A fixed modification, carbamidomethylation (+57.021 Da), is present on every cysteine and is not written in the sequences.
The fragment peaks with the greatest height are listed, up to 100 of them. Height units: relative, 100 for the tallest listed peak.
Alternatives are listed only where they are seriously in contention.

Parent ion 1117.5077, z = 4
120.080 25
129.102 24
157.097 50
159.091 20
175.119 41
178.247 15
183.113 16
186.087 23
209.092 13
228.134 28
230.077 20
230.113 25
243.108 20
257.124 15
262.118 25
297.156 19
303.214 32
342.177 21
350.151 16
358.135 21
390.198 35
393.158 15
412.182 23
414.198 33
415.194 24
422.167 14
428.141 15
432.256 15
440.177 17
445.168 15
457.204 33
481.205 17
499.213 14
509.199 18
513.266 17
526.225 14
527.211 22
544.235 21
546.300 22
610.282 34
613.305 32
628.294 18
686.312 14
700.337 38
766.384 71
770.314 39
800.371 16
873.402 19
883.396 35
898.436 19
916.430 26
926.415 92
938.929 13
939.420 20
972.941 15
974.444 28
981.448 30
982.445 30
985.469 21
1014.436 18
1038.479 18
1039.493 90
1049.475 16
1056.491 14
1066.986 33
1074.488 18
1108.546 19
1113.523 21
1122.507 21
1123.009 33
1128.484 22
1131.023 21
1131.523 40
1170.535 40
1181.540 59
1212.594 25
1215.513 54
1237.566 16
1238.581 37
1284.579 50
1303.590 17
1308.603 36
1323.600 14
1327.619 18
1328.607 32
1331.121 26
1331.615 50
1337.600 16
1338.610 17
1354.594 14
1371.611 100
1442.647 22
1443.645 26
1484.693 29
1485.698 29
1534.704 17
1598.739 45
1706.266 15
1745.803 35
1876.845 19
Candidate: VGANDSPTSQVDN(deam)DNKYWITQGQAMFNLSNMLCGYNEKR
P(correct): 40%
Could also be: VGANDSPTSQVDNDN(deam)KYWITQGQAMFNLSNMLCGYNEKR (prob. 35%); VGANDSPTSQVDNDNKYWITQGQAMFNLSNMLCGYNEKR as its M+1 isotope (prob. 5%)
Observed mass: 4466.002 Da
Marked peaks (best match):
mz,ion
120.080,imm F
129.102,a2
157.097,b2
159.091,imm W
175.119,y1
186.087,AN internal
228.134,b3
230.077,ND internal
230.113,TQ internal
243.108,GAN internal
257.124,GQA internal
262.118,FN internal
303.214,y2
342.177,b4
350.151,YW internal
358.135,GAND internal
393.158,MFN internal
414.198,PTSQ internal
415.194,TQGQ internal
432.256,y3
440.177,b5-NH3
457.204,b5
513.266,PTSQV internal
526.225,b6-H2O
527.211,b6-NH3
544.235,b6
546.300,y4
628.294,PTSQVD internal
686.312,y11^2
766.384,y6
873.402,y14^2
926.415,y7
938.929,y15^2
939.420,b10-H2O
974.444,y16^2
1038.479,y17^2
1039.493,y8
1056.491,b11
1066.986,y18^2
1122.507,y19-NH3^2
1123.009,y19-NH3^2 iso1
1131.023,y19^2
1131.523,y19^2 iso1
1170.535,y9
1181.540,y20^2
1284.579,y10
1308.603,y33^3
1331.121,y22^2
1331.615,y22^2 iso1
1337.600,y34^3
1354.594,y11-NH3
1371.611,y11
1484.693,y12
1485.698,y12 iso1
1598.739,y13
1706.266,y28^2
1745.803,y14
1876.845,y15

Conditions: Sample: Prevotella intermedia ATCC 25611 = DSM 20706. Experimental condition: strain: ATCC 25611. Peptides were generated by digestion with trypsin. MS used: Orbitrap Fusion Lumos.